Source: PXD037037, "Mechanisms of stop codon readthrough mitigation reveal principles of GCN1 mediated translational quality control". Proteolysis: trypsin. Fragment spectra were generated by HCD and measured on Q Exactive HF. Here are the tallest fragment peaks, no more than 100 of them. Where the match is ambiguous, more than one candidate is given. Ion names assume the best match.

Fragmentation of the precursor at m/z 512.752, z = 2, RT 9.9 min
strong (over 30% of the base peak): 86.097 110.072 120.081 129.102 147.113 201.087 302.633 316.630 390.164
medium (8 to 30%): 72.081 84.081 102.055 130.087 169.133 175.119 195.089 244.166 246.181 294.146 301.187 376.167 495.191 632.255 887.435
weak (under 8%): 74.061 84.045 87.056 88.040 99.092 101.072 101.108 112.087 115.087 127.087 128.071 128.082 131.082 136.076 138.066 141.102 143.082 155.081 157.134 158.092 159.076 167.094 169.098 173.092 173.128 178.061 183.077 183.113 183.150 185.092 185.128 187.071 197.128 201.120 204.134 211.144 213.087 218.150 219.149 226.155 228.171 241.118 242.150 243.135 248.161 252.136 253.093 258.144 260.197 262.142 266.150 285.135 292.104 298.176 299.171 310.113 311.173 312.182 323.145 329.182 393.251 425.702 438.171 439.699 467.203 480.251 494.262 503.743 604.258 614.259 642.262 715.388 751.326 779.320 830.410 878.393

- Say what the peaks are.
  y(1) +K: 147.113
y(2) +V: 246.181
y(3) +F: 393.251
y(6) +QGH: 715.388
y(7) +D: 830.410
y(8) +G: 887.435
b(2) +HG: 195.089
b(3) +D: 310.113
b(4) +Q: 438.171
b(5) +G: 495.191
b(6) +H: 632.255
b(6) 2+: 316.630
b(7) +F: 779.320
b(7) 2+: 390.164
b(8) +V: 878.393
b(8) 2+: 439.699
y(1)-H2O: 129.102
y(1)-NH3: 130.087
y(2)-H2O: 228.171
b(3)-H2O: 292.104
a(2): 167.094
a(6): 604.258
a(7): 751.326
parent-H2O 2+: 503.743
internal HF: 285.135
internal QGH: 323.145
immonium V: 72.081
immonium Q-NH3: 84.045
immonium K-NH3: 84.081
immonium D: 88.040
immonium Q: 101.072
immonium K: 101.108
immonium H: 110.072
immonium F: 120.081

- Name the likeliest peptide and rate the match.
  HGDQGHFVK
Certainty: high, 99%

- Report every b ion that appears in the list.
  b2, b3, b4, b5, b6, b7 and b8.